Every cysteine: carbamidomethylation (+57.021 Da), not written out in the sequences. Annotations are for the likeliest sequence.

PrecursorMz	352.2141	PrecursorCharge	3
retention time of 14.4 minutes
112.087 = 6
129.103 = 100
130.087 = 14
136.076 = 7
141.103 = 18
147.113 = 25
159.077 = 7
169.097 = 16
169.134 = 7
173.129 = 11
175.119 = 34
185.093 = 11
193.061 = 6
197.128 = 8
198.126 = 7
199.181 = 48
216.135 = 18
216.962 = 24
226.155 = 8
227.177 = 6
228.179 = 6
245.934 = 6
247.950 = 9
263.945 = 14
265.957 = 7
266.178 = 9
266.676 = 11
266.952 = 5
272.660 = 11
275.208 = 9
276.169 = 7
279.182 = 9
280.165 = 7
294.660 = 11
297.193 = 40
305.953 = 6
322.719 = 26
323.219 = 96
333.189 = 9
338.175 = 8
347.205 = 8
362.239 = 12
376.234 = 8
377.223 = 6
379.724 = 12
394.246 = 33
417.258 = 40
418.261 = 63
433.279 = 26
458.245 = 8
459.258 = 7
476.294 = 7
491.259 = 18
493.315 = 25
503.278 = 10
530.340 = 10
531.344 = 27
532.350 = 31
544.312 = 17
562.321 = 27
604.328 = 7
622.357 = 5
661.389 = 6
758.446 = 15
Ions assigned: y1 +K 147.113, y2 +K 275.208, y3 +S 362.239, y4 +A 433.279, y5 +E 562.321, y6 +V 661.389, y7 +P 758.446, y7++ 379.724, b2 +KP 226.155, b3 +A 297.193, b4 +P 394.246, b5 +V 493.315, b6 +E 622.357, b7++ +A 347.205, y1-H2O 129.103, y1-NH3 130.087, y5-H2O 544.312, y5-H2O++ 272.660, b3-H2O 279.182, b3-NH3 280.165, b4-H2O 376.234, b4-NH3 377.223
Interpretation: KPAPVEASKK
Conf.: confident
Next best: none
Mods: none
Calculated mass: 1053.6182 Da
Share of listed intensity explained: 38%
Bonds covered: 8 of 9
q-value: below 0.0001
From protein: Metallothionein (A0A7M1IL42)
Measured neutral mass: 1053.620 Da
Order not shown by the fragments: K1-P2

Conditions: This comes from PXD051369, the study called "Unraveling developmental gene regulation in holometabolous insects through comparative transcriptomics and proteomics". Sample organism: Bombyx mori. The sample: material: whole animal; time: pupa, day 3 post-pupation; stage: pupa. Proteins were digested with trypsin. Setup: Orbitrap Exploris 480, HCD.